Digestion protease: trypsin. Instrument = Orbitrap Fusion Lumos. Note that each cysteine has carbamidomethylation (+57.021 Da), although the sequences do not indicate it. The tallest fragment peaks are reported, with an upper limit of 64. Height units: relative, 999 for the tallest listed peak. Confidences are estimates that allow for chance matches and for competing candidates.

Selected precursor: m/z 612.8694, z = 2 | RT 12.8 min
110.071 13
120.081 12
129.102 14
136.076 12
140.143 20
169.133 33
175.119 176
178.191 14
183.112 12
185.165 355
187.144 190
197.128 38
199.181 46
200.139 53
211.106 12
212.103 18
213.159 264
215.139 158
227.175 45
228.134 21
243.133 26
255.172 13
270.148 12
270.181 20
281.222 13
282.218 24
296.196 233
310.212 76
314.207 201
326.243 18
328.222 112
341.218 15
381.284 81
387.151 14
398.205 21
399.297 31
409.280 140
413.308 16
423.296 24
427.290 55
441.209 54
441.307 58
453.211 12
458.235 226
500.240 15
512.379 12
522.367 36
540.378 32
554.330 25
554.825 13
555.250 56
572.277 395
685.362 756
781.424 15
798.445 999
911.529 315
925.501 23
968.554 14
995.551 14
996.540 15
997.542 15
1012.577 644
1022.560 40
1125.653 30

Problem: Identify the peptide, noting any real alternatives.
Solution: VLTILINPADR
Match confidence: firm
Next best: none

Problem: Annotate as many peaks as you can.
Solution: {"y7": 798.445, "y6": 685.362, "y9": 1012.577, "y5": 572.277, "a2": 185.165, "y8": 911.529, "b2": 213.159, "b3-H2O": 296.196, "y4": 458.235, "b3": 314.207, "internal LT-CO": 187.144, "y1": 175.119, "internal LT": 215.139, "b4-H2O": 409.280, "internal LTI": 328.222, "internal LTI-H2O": 310.212, "internal LTIL": 441.307, "y5-NH3": 555.250, "b4": 427.290, "y4-NH3": 441.209, "internal IN-CO": 200.139, "internal IL-CO": 199.181, "internal IL": 227.175, "internal LT-H2O": 197.128, "b5-H2O": 522.367, "b5": 540.378, "a4": 399.297, "y10": 1125.653, "y10-H2O 2+": 554.330, "internal IN": 228.134, "internal NP": 212.103, "internal LIN": 341.218, "y7-NH3": 781.424, "y9-NH3": 995.551, "y10-NH3 2+": 554.825, "a5": 512.379}

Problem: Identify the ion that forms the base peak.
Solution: m/z 798.445 is due to y7, that is, the last 7 residues (LINPADR), charge 1+.

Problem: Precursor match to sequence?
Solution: The calculated m/z equals 612.8692; accordingly, the error equals +0.4 ppm.

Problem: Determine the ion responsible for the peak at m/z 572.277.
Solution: The peak at m/z 572.277 is assigned to y5, which represents the last 5 residues (NPADR), charge 1+.

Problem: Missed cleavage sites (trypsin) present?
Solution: There are none.